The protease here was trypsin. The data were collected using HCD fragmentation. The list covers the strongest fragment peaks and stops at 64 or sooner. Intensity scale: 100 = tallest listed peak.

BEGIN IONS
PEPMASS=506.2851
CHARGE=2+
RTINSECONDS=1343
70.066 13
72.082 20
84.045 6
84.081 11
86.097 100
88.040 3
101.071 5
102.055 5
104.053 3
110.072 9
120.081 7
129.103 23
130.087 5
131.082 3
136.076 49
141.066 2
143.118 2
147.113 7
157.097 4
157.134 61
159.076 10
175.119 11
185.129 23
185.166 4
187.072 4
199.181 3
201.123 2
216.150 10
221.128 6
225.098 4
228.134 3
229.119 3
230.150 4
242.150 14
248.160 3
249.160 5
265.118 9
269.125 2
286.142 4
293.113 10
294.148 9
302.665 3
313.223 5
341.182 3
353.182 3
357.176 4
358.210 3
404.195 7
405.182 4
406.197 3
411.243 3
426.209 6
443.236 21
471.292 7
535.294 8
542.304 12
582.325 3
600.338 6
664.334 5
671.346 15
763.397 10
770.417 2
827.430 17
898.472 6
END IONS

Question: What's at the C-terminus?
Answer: That is arginine (R).

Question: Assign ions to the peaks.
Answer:
y1 +R 175.119
y4 +PGN 443.236
y5 +V 542.304
y6 +E 671.346
y7 +V 770.417
y8 +G 827.430
y9 +A 898.472
b2 +IA 185.129
b3 +G 242.150
y4-NH3 426.209
a2 157.134
internal-GV-CO 129.103
internal-GV 157.097
internal-VE-CO 201.123
internal-AGV 228.134
internal-VE 229.119
internal-PGN 269.125
internal-AGVE 357.176
imm P 70.066
imm V 72.082
imm E-H2O 84.045
imm L/I 86.097
imm E 102.055

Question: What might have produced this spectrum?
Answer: IAGVEVPGNR (prob. 99%)